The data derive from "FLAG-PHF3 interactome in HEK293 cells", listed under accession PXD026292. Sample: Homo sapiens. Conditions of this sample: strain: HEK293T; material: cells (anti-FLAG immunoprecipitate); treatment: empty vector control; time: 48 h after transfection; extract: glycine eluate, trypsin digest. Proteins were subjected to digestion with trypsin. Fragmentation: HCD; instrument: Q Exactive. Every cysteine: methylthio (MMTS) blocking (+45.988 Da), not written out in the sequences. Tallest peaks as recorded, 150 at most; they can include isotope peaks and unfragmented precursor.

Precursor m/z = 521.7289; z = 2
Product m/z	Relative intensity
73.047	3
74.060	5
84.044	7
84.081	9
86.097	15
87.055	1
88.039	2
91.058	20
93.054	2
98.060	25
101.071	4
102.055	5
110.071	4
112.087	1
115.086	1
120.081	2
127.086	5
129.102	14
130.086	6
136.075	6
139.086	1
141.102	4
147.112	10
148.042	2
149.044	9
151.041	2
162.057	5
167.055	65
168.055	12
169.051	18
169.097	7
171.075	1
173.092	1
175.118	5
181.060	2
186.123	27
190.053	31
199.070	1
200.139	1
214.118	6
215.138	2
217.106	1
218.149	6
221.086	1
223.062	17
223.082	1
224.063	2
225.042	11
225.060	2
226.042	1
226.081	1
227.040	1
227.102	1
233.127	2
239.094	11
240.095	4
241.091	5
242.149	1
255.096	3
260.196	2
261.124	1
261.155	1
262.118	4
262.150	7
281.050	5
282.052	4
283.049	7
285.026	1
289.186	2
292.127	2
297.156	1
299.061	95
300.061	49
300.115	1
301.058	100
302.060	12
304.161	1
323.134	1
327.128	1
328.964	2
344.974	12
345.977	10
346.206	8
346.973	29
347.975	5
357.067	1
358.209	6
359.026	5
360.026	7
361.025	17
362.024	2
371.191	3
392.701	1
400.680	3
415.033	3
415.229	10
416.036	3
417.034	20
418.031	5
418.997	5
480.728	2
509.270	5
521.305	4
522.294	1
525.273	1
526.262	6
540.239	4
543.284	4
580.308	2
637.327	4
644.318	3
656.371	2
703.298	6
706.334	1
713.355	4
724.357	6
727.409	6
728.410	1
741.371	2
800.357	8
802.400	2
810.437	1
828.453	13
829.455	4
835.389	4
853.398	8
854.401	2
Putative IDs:
  [Acetyl]-M[Oxidation]ESGAYGAAK, 0.90
Molecular formula: C43H67N11O17S; Matched intensity: 15%; Protein: Synaptogyrin-2 (SYNGR2, O43760); Position in protein: 1-10; Precursor neutral mass: 1041.443 Da
Assignments:
m/z 84.044: immonium E-H2O
m/z 84.081: immonium K-NH3
m/z 102.055: immonium E
m/z 129.102: y1-H2O
m/z 130.086: y1-NH3
m/z 136.075: immonium Y
m/z 147.112: y1
m/z 162.057: a1
m/z 190.053: b1
m/z 200.139: y2-H2O
m/z 218.149: y2
m/z 255.096: b2-CH4SO
m/z 289.186: y3
m/z 346.206: y4
m/z 509.270: y5
m/z 580.308: y6
m/z 637.327: y7
m/z 724.357: y8
m/z 835.389: y9-H2O
m/z 853.398: y9
m/z 854.401: y9 isotope